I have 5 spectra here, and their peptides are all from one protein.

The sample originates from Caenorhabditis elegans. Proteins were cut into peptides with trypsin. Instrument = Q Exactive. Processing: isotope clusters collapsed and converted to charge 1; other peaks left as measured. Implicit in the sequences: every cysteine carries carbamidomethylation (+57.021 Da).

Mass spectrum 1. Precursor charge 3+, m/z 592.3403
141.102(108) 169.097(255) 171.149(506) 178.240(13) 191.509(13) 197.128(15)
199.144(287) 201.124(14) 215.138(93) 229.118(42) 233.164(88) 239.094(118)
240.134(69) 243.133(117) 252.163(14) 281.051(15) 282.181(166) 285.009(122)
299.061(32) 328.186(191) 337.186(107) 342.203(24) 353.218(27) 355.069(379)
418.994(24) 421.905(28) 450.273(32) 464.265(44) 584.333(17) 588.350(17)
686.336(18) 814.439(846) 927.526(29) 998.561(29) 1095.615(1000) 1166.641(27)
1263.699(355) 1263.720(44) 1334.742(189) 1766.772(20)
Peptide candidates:
#1 VVEIAPAPALPEGVREK 99%
Peak labels: y5 at 588.350, y7 at 814.439, y8 at 927.526, y8^2+ at 464.265, y9 at 998.561, y10 at 1095.615, y11 at 1166.641, y12 at 1263.699, y13 at 1334.742, b2 at 199.144, b3 at 328.186, a2 at 171.149, int. AP-CO at 141.102, int. AP at 169.097, int. VE-CO at 201.124, int. EI-CO at 215.138, int. VE at 229.118, int. APA at 240.134, int. EI at 243.133, int. IAP at 282.181, int. APAP at 337.186, int. VEI at 342.203, int. IAPA at 353.218, int. PAPAL at 450.273

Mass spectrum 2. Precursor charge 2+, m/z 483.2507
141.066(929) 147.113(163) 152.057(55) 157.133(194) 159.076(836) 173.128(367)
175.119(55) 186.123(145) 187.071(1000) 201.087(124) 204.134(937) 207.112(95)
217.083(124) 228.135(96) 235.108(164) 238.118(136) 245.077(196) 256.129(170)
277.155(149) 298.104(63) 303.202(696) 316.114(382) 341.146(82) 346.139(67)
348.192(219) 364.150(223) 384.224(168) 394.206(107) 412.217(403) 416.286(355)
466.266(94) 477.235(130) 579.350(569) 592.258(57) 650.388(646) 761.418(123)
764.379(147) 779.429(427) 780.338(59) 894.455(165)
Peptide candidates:
#1 ADEAYLVGK 99%
Peak labels: y1 at 147.113, y2 at 204.134, y3 at 303.202, y4 at 416.286, y5 at 579.350, y6 at 650.388, y7 at 779.429, y8 at 894.455, b2 at 187.071, b3 at 316.114, y2-H2O at 186.123, y7-H2O at 761.418, b3-H2O at 298.104, a2 at 159.076, int. EA at 201.087, int. AY-CO at 207.112, int. DE-CO at 217.083, int. AY at 235.108, int. DE at 245.077, int. YL at 277.155, int. EAY-H2O at 346.139, int. AYL at 348.192, int. EAY at 364.150, int. EAYL at 477.235

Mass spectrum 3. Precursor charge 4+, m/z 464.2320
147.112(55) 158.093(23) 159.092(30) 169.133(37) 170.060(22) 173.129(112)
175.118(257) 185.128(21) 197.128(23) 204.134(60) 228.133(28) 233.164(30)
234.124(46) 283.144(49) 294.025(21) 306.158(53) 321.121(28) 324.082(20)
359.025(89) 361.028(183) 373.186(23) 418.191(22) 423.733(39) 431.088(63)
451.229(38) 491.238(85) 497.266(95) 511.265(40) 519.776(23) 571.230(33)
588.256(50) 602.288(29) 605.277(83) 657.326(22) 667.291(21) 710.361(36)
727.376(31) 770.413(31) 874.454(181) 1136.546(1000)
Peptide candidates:
#1 RGEREVFFDLNGQMR 99%
Peak labels: y1 at 175.118, y2 at 306.158, y4 at 491.238, y5 at 605.277, b6 at 727.376, b7 at 874.454, b8^2+ at 511.265, b9 at 1136.546, y1-NH3 at 158.093, y5-NH3 at 588.256, b6-NH3 at 710.361, int. LN at 228.133

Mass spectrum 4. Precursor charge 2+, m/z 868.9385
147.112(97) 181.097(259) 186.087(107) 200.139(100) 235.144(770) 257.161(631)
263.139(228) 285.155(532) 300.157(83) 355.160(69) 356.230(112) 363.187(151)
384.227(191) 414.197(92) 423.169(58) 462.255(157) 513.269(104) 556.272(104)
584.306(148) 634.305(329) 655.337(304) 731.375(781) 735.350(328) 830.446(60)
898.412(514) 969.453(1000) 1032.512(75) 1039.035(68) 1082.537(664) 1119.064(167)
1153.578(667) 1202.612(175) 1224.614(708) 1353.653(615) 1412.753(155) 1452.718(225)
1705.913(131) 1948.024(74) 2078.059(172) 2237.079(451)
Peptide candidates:
#1 AGGVVEAAIAYTGDVTDK 99%
Peak labels: y1 at 147.112, y3 at 363.187, y4 at 462.255, y6 at 634.305, y7 at 735.350, y8 at 898.412, y9 at 969.453, y10 at 1082.537, y11 at 1153.578, y12 at 1224.614, y13 at 1353.653, y14 at 1452.718, b3 at 186.087, b4 at 285.155, b5 at 384.227, b6 at 513.269, b7 at 584.306, b8 at 655.337, a4 at 257.161, a5 at 356.230, int. VEA at 300.157

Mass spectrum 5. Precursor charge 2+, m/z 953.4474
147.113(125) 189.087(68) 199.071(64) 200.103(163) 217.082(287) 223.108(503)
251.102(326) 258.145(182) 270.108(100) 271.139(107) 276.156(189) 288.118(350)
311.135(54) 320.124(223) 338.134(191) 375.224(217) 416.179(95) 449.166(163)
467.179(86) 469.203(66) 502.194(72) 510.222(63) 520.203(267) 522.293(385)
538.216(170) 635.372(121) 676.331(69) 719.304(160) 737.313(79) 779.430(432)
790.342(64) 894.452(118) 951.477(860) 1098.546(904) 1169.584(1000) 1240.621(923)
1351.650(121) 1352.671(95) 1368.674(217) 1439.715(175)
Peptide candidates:
#1 SYSEAQAAFGDGSLFVEK 99%
Peak labels: y1 at 147.113, y2 at 276.156, y3 at 375.224, y4 at 522.293, y5 at 635.372, y7 at 779.430, y8 at 894.452, y9 at 951.477, y10 at 1098.546, y11 at 1169.584, y12 at 1240.621, y13 at 1368.674, y14 at 1439.715, b2 at 251.102, b3 at 338.134, b4 at 467.179, b5 at 538.216, b7 at 737.313, y2-H2O at 258.145, y13-NH3 at 1351.650, y13-NH3^2+ at 676.331, b3-H2O at 320.124, b4-H2O at 449.166, b5-H2O at 520.203, b7-H2O at 719.304, b8-H2O at 790.342, a2 at 223.108, a5 at 510.222, int. SE-CO at 189.087, int. SE-H2O at 199.071, int. AQ at 200.103, int. SE at 217.082, int. SEA-H2O at 270.108, int. AQA at 271.139, int. SEA at 288.118, int. SEAQ at 416.179

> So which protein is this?
Pyruvate carboxylase 1 (pyc-1, O17732).

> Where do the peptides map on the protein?
ADEAYLVGK (75-83), SYSEAQAAFGDGSLFVEK (215-232), VVEIAPAPALPEGVREK (269-285), AGGVVEAAIAYTGDVTDK (692-709), RGEREVFFDLNGQMR (1067-1081).

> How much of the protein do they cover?
The peptides cover 77 of the 1175 residues, i.e. 7%.